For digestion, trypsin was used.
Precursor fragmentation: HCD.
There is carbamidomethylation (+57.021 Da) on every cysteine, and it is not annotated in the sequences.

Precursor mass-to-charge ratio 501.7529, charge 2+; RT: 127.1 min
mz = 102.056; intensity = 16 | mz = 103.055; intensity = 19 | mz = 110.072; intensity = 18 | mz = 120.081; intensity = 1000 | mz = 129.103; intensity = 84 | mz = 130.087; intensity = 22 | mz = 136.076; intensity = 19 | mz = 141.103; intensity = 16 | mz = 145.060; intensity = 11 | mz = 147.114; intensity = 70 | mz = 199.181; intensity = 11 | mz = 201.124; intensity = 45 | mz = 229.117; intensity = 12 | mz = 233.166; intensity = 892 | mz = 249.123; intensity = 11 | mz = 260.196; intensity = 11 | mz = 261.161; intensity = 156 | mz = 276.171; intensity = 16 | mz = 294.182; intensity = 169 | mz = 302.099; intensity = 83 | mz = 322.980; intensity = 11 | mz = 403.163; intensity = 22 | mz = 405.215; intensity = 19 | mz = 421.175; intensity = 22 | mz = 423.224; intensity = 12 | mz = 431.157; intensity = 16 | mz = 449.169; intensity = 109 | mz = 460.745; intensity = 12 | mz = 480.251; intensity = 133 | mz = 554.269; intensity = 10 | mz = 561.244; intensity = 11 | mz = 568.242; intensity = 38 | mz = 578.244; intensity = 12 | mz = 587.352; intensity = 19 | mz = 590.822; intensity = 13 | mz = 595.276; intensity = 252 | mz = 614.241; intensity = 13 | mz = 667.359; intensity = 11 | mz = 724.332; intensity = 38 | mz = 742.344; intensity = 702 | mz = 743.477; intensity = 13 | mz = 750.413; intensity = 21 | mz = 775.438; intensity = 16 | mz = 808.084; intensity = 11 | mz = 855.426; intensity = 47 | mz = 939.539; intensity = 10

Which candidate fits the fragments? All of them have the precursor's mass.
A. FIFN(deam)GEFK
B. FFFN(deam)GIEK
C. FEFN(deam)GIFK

A: FIFN(deam)GEFK. How many b and y ions match? 8 for A, 2 for B and 3 for C.

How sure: near certain
Peaks accounted for: {"imm(E)": 102.06, "imm(F)": 120.08, "y1-H2O+": 129.10, "y1-NH3+": 130.09, "y1+": 147.11, "a2+": 233.17, "b2+": 261.16, "y2-H2O+": 276.17, "y2+": 294.18, "N(deam)GE internal": 302.10, "y3-H2O+": 405.22, "y3+": 423.22, "FN(deam)GE internal": 449.17, "y4+": 480.25, "y5-NH3+": 578.24, "y5+": 595.28, "y6-H2O+": 724.33, "y6+": 742.34, "y7+": 855.43}